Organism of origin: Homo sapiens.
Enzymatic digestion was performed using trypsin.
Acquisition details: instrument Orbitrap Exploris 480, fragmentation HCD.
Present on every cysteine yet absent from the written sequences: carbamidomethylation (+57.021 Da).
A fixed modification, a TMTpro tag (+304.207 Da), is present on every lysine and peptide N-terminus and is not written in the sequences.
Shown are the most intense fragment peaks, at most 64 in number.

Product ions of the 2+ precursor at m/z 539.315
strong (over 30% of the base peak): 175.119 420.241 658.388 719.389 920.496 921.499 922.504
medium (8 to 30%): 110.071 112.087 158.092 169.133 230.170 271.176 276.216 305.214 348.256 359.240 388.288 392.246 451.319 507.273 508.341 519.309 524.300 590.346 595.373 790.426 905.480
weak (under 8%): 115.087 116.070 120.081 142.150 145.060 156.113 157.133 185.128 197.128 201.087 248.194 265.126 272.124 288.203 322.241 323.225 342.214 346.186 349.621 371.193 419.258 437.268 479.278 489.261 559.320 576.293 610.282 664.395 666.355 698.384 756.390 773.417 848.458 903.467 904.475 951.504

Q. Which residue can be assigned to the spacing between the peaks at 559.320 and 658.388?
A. gap=99.068; residue=valine (V); residue mass=99.068

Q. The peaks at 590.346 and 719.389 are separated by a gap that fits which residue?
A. The separation is 129.043, consistent with glutamate (E) at residue mass 129.043.

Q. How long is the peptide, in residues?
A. Its length is 7 residues.

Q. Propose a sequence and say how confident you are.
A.
#1 DVAEALR (0.99)

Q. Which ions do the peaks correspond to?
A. 112.087 imm R-NH3, 158.092 y_1-NH3, 175.119 y_1, 271.176 y_2-NH3, 272.124 int. AEA, 288.203 y_2, 305.214 tag ion, 342.214 y_3-NH3, 359.240 y_3, 371.193 int. VAEA, 392.246 a_1, 420.241 b_1, 519.309 b_2, 559.320 y_5, 590.346 b_3, 658.388 y_6, 719.389 b_4, 790.426 b_5

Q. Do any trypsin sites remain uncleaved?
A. There are none.

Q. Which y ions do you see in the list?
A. y1, y2, y3, y5 and y6.

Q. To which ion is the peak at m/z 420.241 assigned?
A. That's b_1 at m/z 420.241, in other words the first residue (D), charge 1+.